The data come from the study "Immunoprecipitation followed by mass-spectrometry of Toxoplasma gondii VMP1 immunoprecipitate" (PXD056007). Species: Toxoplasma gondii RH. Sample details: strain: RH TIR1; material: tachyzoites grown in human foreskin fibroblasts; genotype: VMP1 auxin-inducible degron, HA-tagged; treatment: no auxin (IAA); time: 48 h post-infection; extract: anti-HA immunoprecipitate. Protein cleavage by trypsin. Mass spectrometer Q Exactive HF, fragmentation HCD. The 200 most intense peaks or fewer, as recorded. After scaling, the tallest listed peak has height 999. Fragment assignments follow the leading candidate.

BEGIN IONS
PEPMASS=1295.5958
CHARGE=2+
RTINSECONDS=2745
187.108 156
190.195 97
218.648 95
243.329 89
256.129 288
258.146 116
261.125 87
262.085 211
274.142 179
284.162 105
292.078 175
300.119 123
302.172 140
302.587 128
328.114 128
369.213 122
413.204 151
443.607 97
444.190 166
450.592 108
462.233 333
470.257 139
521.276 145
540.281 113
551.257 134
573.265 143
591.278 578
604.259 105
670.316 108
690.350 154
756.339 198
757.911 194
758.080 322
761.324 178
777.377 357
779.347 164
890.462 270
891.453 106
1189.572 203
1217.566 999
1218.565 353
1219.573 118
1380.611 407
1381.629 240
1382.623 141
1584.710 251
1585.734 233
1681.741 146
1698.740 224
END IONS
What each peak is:
462.233 → y3
591.278 → y4
690.350 → y5
777.377 → y6
890.462 → y7
1217.566 → y10
1380.611 → y11
1584.710 → y13
1698.740 → y14
187.108 → b2
274.142 → b3
779.347 → b7
258.146 → y2-H2O
573.265 → y4-H2O
1681.741 → y14-NH3
256.129 → b3-H2O
369.213 → b4-H2O
470.257 → b5-H2O
761.324 → b7-H2O
261.125 → int(YP)
262.085 → int(TC[+57.0215])
284.162 → int(SLT-H2O)
292.078 → int(C[+57.0215]M)
302.172 → int(SLT)
328.114 → int(PS[+27.9949]D)
1218.565 → y10 iso1
1219.573 → y10 iso2
First choice: SVSLTC[+57.0215]MINGFYPS[+27.9949]DISVEWEK (probable, 85%)
Modified residues: carbamidomethylation on C6 and formylation on S14 | Mass error: +0.1 ppm | Bond coverage: 12 of 21 | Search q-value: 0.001 | Precursor neutral mass: 2589.177 Da